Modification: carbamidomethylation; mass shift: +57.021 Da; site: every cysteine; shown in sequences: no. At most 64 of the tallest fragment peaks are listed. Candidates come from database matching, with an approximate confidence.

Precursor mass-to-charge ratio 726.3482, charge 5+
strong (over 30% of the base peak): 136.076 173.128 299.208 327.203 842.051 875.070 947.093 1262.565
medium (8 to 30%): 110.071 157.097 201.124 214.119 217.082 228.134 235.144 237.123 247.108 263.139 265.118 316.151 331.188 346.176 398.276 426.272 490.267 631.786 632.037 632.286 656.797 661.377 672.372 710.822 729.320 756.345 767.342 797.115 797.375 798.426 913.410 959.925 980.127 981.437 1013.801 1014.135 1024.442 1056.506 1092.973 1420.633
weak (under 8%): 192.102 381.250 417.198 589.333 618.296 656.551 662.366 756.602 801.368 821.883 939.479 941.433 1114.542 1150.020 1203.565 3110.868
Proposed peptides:
#1 VGGLVYTVTDVPELHEWMCTHFEEHPLFER (firm)
Monoisotopic mass: 3626.6963 Da
Organism: Mus musculus
Observed mass: 3626.705 Da
Ion assignments: 331.188 is y5++ | 798.426 is y6 | 1056.506 is y8 | 801.368 is y12++ | 959.925 is y14++ | 1024.442 is y15++ | 1092.973 is y16++ | 1262.565 is y19++ | 842.051 is y19+++ | 875.070 is y20+++ | 913.410 is y21+++ | 947.093 is y22+++ | 980.127 is y23+++ | 1013.801 is y24+++ | 157.097 is b2 | 214.119 is b3 | 327.203 is b4 | 426.272 is b5 | 589.333 is b6 | 672.372 is b7-H2O | 939.479 is b17-H2O++ | 299.208 is a4 | 398.276 is a5 | 173.128 is int. TV-CO | 201.124 is int. TV | 217.082 is int. TD | 228.134 is int. GGL | 235.144 is int. VY-CO | 237.123 is int. YT-CO | 247.108 is int. YT-H2O | 263.139 is int. VY | 265.118 is int. YT | 316.151 is int. VTD | 417.198 is int. TVTD | 110.071 is Imm-H | 136.076 is Imm-Y | 1014.135 is y24+++ iso1

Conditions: The sample comes from Mus musculus. Protease used: trypsin. Note that the data were acquired on Orbitrap Exploris 480 with HCD fragmentation.